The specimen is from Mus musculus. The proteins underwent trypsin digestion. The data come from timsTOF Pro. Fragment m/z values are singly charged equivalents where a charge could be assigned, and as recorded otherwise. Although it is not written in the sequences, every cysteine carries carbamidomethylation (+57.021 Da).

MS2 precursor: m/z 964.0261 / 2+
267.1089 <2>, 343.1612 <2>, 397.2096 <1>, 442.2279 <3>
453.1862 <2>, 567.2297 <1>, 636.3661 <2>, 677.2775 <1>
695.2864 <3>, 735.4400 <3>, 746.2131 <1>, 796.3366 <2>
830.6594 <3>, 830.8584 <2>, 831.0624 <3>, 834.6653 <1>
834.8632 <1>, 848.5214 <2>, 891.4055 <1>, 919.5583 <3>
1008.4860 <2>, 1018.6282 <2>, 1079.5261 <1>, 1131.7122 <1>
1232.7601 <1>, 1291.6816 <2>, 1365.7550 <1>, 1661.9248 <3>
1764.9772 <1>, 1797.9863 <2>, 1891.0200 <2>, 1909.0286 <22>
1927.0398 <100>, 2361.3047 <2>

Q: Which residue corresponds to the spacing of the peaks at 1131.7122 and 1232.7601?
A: The two peaks differ by 101.0479; this matches threonine (T), residue mass 101.0477.

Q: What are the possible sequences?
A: EHWNQTIVALVYNVLK
Posterior probability: 99%
Other candidates: none

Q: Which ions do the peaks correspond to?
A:
* 267.1089 = b2
* 453.1862 = b3
* 567.2297 = b4
* 636.3661 = y5
* 677.2775 = b5-H2O
* 695.2864 = b5
* 735.4400 = y6
* 796.3366 = b6
* 848.5214 = y7
* 891.4055 = b7-H2O
* 919.5583 = y8
* 1008.4860 = b8
* 1018.6282 = y9
* 1079.5261 = b9
* 1131.7122 = y10
* 1232.7601 = y11
* 1291.6816 = b11
* 1797.9863 = y15
* 1927.0398 = parent

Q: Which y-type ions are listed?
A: y5, y6, y7, y8, y9, y10, y11 and y15.

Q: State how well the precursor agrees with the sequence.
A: By calculation the m/z is 964.0254, which means an error of +0.7 ppm.